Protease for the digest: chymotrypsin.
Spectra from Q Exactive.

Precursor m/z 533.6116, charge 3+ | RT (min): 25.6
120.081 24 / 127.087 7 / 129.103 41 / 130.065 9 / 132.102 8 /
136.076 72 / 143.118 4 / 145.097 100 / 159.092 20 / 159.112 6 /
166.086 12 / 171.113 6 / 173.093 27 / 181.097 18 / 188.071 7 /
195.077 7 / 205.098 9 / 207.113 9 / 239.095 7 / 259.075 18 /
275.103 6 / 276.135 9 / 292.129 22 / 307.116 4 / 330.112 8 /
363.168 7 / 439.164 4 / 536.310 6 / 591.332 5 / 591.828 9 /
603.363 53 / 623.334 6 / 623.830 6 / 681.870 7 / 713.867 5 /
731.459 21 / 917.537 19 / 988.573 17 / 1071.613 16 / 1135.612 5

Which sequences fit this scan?
TAYQM[+15.9949]AWKPRLAF (0.99)

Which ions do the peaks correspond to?
| m/z | ion |
|---|---|
| 120.081 | imm(F) |
| 136.076 | imm(Y) |
| 145.097 | a2 |
| 159.092 | imm(W) |
| 166.086 | y1 |
| 173.093 | b2 |
| 292.129 | int(YQ) |
| 363.168 | int(AYQ) |
| 439.164 | int(YQM[+15.9949]) |
| 603.363 | y5 |
| 623.830 | y10-NH3(2+) |
| 681.870 | y11-CH4SO(2+) |
| 713.867 | y11(2+) |
| 731.459 | y6 |
| 917.537 | y7 |
| 988.573 | y8 |
| 1071.613 | y9-CH4SO |
| 1135.612 | y9 |

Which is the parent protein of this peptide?
Alginate export domain-containing protein (NITMOv2_4425, A0A0K2GIM6), residues 400 to 412.